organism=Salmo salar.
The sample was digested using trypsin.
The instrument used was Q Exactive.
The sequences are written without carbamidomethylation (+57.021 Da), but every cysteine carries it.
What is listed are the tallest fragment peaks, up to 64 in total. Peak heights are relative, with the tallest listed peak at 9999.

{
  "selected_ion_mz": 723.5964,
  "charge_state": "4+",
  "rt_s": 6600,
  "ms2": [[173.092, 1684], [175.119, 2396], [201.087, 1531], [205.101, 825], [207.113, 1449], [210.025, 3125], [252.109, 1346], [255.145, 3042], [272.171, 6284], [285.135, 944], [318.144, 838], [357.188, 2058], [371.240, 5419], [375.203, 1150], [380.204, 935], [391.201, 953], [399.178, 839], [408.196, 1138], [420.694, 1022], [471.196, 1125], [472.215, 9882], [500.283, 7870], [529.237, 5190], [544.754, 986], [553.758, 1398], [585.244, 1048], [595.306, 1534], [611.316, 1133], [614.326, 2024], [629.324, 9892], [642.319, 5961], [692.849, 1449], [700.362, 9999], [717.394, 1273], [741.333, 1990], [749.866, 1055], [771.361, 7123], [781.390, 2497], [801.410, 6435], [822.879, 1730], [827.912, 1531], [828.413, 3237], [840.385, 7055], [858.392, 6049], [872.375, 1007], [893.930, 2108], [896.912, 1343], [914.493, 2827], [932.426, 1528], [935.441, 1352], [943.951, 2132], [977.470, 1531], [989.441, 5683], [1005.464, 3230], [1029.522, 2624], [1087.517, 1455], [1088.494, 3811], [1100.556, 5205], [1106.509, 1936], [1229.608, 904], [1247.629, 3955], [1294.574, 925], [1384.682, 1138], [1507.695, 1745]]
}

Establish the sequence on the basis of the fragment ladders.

Precursor record: m/z 723.5964 | charge 4+ | neutral mass 2890.356 Da.

With water plus a proton (19.018) as the starting point, the y ladder from the C-terminus reads:
y1 175.119: +156.101 = R
y2 272.171: +97.052 = P
y3 371.240: +99.069 = V
y4 500.283: +129.043 = E
y5 629.324: +129.041 = E
y6 700.362: +71.038 = A
y7 801.410: +101.048 = T
y8 914.493: +113.083 = L/I
y9 1029.522: +115.029 = D
y10 1100.556: +71.034 = A
y11 1247.629: +147.073 = F
y12 1384.682: +137.053 = H
Step from the last y ion to MH+: 1506.68 = unidentified residues

b series, N-terminal residue first, counted from a proton (1.007):
b 357.188: +356.181 = unidentified residues
b 472.215: +115.027 = possibly D
b 529.237: +57.022 = G
b 642.319: +113.082 = L/I
b 771.361: +129.042 = E
b 858.392: +87.031 = S
b 1005.464: +147.072 = F
b 1106.509: +101.045 = T
b 1294.574: +188.065 = tentatively G + M, or S + T, order unknown
b 1507.695: +213.121 = tentatively G + R, or N + V, order unknown

Putting the steps together: [356.181][115.027]GLESFT[188.065][213.121]HFADLTAEEVPR. This is not a full sequence. Mass does not tell L from I, so L stands for either.

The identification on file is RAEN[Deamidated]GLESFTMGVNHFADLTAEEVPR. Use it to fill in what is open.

RAE accounts for the 356.181 gap (calc. 356.181).
N[Deamidated] accounts for the 115.027 gap (calc. 115.027).
MG accounts for the 188.065 gap (calc. 188.062).
VN accounts for the 213.121 gap (calc. 213.111).
The whole peptide comes to 2890.356 Da, against 2890.356 measured.

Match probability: 99%
Peak labels: y1 (175.119), y2 (272.171), y3 (371.240), y4 (500.283), y5 (629.324), y6 (700.362), y7 (801.410), y8 (914.493), y9 (1029.522), y10 (1100.556), y11 (1247.629), y12 (1384.682), y12++ (692.849), y13++ (749.866), y15++ (827.912), y17++ (943.951), b3 (357.188), b4 (472.215), b5 (529.237), b6 (642.319), b7 (771.361), b8 (858.392), b9 (1005.464), b10 (1106.509), b10++ (553.758), b12 (1294.574), b14 (1507.695), b15++ (822.879), b18++ (989.441), y2-NH3 (255.145), y5-H2O (611.316), y11-H2O (1229.608), y17-NH3++ (935.441), b8-H2O (840.385), b8-H2O++ (420.694), b10-H2O (1088.494), b10-H2O++ (544.754), a6 (614.326), a9 (977.470), TA internal (173.092), AE internal (201.087), NH internal (252.109), HF internal (285.135), NHF internal (399.178), GVNH internal (408.196), HFAD internal (471.196)